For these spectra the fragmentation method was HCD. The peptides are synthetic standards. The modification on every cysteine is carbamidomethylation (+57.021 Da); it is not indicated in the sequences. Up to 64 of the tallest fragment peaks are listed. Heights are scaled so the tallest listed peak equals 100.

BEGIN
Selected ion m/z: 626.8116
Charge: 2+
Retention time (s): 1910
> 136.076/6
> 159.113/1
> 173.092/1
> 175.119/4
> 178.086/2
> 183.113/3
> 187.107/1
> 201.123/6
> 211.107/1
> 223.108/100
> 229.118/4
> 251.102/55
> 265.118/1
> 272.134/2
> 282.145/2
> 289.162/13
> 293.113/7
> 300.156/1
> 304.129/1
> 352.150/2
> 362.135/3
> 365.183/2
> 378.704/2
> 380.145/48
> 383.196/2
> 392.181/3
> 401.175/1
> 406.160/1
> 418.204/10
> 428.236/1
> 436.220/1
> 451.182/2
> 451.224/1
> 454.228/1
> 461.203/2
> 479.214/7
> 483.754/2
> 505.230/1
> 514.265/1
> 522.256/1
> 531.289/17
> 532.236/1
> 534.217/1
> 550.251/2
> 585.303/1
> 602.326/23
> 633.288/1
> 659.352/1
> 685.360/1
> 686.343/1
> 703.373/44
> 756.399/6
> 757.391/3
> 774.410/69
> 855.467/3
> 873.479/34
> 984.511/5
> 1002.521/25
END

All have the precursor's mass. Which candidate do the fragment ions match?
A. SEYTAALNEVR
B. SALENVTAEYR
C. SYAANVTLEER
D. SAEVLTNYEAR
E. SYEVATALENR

Answer: E (SYEVATALENR).

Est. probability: 99%
Interpreted peaks: 223.108 a2, 774.410 y7, 251.102 b2, 380.145 b3, 703.373 y6, 873.479 y8, 1002.521 y9, 602.326 y5, 531.289 y4, 289.162 y2, 418.204 y3, 479.214 b4, 293.113 internal YE, 201.123 internal EV-CO, 756.399 y7-H2O, 136.076 Imm-Y, 984.511 y9-H2O, 229.118 internal EV, 175.119 y1, 362.135 b3-H2O, 855.467 y8-H2O, 757.391 y7-NH3, 392.181 internal YEV, 272.134 y2-NH3, 378.704 y7-H2O^2, 550.251 b5, 352.150 a3, 461.203 b4-H2O, 282.145 internal EVA-H2O, 211.107 internal EV-H2O, 686.343 y6-NH3, 173.092 internal AT, 265.118 internal YE-CO, 633.288 b6-H2O, 514.265 y4-NH3, 300.156 internal EVA, 428.236 y8-H2O^2, 685.360 y6-H2O, 401.175 y3-NH3, 522.256 a5, 532.236 b5-H2O, 585.303 y5-NH3